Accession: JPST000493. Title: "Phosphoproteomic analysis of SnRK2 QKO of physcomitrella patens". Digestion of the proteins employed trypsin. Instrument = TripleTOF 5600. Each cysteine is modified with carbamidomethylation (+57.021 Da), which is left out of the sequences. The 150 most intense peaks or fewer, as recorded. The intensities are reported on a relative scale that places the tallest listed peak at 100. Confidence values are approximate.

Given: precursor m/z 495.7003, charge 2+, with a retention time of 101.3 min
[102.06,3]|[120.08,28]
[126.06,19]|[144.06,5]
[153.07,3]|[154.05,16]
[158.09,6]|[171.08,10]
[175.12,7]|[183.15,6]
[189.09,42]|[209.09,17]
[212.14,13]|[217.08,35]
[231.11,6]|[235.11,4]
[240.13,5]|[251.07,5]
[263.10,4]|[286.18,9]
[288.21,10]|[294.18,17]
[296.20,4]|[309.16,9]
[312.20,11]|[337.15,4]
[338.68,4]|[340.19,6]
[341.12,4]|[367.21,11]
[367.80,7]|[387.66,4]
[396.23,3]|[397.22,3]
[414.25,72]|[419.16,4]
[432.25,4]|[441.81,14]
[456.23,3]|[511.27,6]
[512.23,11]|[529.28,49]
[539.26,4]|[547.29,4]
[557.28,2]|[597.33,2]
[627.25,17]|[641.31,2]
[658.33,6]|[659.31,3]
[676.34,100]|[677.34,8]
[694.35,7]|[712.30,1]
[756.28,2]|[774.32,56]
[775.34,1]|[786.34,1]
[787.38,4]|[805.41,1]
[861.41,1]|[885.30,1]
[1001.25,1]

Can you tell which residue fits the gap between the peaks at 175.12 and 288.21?
A residue mass of 113.08, that of leucine or isoleucine (L/I), matches the observed gap of 113.09.

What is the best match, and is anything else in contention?
SEFDGS[Phospho]LR (98%)

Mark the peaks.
[(676.34, "y_6-H3PO4"), (414.25, "y_4-H3PO4"), (774.32, "y_6"), (529.28, "y_5-H3PO4"), (189.09, "a_2"), (217.08, "b_2"), (120.08, "imm(F)"), (627.25, "y_5"), (512.23, "y_4"), (288.21, "y_2"), (677.34, "y_6-H3PO4 M+1"), (175.12, "y_1"), (158.09, "y_1-NH3"), (387.66, "y_6^2"), (338.68, "y_6-H3PO4^2")]

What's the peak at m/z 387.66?
Ion y_6^2 is the peak at m/z 387.66: the last 6 residues (FDGSLR), charge 2+.

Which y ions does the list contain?
y1, y2, y4, y5 and y6.